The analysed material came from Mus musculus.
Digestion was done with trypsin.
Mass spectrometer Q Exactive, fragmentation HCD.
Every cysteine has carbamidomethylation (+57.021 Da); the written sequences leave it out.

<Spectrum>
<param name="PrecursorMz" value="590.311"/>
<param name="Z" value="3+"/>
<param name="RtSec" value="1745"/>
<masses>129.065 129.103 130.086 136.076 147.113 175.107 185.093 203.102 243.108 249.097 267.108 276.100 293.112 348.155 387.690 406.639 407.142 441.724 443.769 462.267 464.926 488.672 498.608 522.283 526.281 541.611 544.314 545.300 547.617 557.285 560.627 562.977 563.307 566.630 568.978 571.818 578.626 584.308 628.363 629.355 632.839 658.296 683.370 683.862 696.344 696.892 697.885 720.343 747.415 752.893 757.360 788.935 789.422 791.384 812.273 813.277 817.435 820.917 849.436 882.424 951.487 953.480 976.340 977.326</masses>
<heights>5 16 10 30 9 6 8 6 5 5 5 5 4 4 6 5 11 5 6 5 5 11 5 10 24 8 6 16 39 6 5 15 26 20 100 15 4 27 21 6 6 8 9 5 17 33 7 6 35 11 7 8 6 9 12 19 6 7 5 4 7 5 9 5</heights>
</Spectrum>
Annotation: 147.11 = y1 +K, 544.31 = y5, 522.28 = y9(2+), 571.82 = y10(2+) +V, 628.36 = y11(2+) +I, 696.89 = y12(2+) +H, 747.42 = y13(2+) +T, 498.61 = y13(3+), 820.92 = y14(2+) +M[+15.9949], 849.44 = y15(2+) +G, 566.63 = y15(3+), 129.07 = b2 +AG, 276.10 = b3 +M[+15.9949], 129.10 = y1-18, 130.09 = y1-17, 563.31 = y10-17(2+), 788.94 = y14-64(2+), 568.98 = parent-64(3+), 584.31 = parent-18(3+)
Best hit: AGM[+15.9949]THIVREVDRPGSK
Reliability: 99%
Lower-ranked matches: none close
PTMs: oxidation on M3
Chemical formula: C73H125N25O24S
Theoretical neutral mass: 1767.9050 Da
Share of listed intensity explained: 47%
Bond coverage: 9 of 15
Neutral mass: 1767.911 Da